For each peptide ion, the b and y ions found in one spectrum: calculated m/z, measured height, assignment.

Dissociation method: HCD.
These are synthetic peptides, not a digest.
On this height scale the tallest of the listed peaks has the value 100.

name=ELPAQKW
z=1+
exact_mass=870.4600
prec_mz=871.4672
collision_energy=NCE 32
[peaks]
[243.134, 11](b2)  [333.192, 46](y2)  [340.187, 5](b3)  [411.224, 7](b4)  [461.251, 12](y3)  [532.288, 9](y4)
[539.282, 9](b5)  [629.341, 100](y5)  [742.425, 7](y6)
$$$$

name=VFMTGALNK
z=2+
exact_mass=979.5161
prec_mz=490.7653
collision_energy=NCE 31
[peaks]
[147.113, 14](y1)  [247.144, 44](b2)  [261.156, 31](y2)  [374.240, 14](y3)  [445.277, 5](y4)  [502.298, 28](y5)
[603.346, 54](y6)  [734.387, 100](y7)  [881.455, 31](y8)
$$$$

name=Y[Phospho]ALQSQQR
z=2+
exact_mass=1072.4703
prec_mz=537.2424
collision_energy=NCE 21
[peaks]
[175.119, 12](y1)  [303.178, 15](y2)  [315.074, 49](b2)  [323.667, 2](y5^2+)  [380.209, 37](y6^2+)  [415.728, 5](y7^2+)
[428.158, 42](b3)  [431.236, 15](y3)  [518.268, 100](y4)  [556.217, 29](b4)  [643.249, 5](b5)  [646.327, 68](y5)
[759.411, 28](y6)  [771.307, 5](b6)  [830.448, 3](y7)  [899.366, 5](b7)
$$$$

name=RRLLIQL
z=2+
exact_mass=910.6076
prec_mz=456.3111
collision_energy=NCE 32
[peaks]
[132.102, 25](y1)  [260.160, 28](y2)  [270.192, 23](b4^2+)  [313.210, 7](b2)  [326.734, 25](b5^2+)  [390.764, 100](b6^2+)
[539.378, 10](b4)  [652.462, 23](b5)  [755.514, 8](y6)  [780.520, 6](b6)
$$$$